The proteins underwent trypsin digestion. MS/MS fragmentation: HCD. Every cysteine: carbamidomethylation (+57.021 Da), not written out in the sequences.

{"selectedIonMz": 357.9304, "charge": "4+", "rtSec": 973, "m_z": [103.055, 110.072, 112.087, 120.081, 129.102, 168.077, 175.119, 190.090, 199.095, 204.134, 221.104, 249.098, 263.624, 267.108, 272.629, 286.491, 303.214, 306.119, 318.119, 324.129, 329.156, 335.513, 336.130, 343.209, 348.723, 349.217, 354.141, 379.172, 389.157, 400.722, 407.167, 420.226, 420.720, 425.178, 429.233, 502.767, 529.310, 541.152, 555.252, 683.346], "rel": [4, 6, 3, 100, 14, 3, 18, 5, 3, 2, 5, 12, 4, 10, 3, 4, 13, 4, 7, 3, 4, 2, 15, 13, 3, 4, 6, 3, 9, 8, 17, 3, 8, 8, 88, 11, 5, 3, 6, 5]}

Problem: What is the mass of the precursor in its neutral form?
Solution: Taking the proton mass 1.00728 off the m/z and then multiplying by 4 gives 1427.692 Da.

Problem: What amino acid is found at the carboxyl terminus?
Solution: Arginine, R.

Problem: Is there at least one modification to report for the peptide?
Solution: None to report.

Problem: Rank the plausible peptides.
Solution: EHSAFGDRPEKR
Conf.: 0.99

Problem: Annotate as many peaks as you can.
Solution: Imm-F = 120.081, y7++ = 429.233, y1 = 175.119, b4-H2O = 407.167, b3-H2O = 336.130, y5++ = 343.209, y2 = 303.214, b2-H2O = 249.098, y8++ = 502.767, b2 = 267.108, y6++ = 400.722, b4 = 425.178, y7-NH3++ = 420.720, b3 = 354.141, Imm-H = 110.072, y4 = 529.310, int(GDR) = 329.156, y7+++ = 286.491, y7-H2O++ = 420.226, Imm-R-NH3 = 112.087, y8+++ = 335.513